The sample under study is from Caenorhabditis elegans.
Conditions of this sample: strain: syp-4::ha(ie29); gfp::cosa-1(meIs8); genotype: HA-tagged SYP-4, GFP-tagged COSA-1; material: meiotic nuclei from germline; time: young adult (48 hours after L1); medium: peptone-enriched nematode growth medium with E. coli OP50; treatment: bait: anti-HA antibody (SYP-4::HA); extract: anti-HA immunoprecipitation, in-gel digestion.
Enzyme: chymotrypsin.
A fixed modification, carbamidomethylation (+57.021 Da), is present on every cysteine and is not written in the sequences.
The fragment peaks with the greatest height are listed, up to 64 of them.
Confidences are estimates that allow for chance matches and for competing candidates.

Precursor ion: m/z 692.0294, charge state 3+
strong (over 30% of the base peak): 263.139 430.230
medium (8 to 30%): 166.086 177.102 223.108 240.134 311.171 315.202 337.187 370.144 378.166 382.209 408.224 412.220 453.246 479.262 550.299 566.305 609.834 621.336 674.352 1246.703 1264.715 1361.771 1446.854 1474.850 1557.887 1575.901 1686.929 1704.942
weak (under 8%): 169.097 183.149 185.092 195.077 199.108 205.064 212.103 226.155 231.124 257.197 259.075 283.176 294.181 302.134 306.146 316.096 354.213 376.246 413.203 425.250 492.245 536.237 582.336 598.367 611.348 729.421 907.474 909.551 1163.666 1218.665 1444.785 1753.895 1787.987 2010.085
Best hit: KKHGDKRVVDTPITEM[+15.9949]GF
Confidence in the match: near certain
PTMs: oxidation on M16 | Precursor mass error: -0.6 ppm | Share of listed intensity explained: 37% | Cleavages seen: 10 of 17 | Protein: Pyruvate dehydrogenase E1 component subunit beta, mitochondrial (pdhb-1, O44451) | Protein positions: 67-84
Fragment ions:
mz,ion
166.086,y1
223.108,y2
370.144,y3
257.197,b2
566.305,b5
1163.666,b10
582.336,b10^2
1264.715,b11
1361.771,b12
1474.850,b13
1575.901,b14
1704.942,b15
306.146,y3-64
536.237,y5-64
1444.785,y13-64
1753.895,y16-64
376.246,b3-18
1246.703,b11-18
729.421,b13-17^2
1557.887,b14-18
1686.929,b15-18
1787.987,b16-64
1446.854,a13
413.203,int VDTP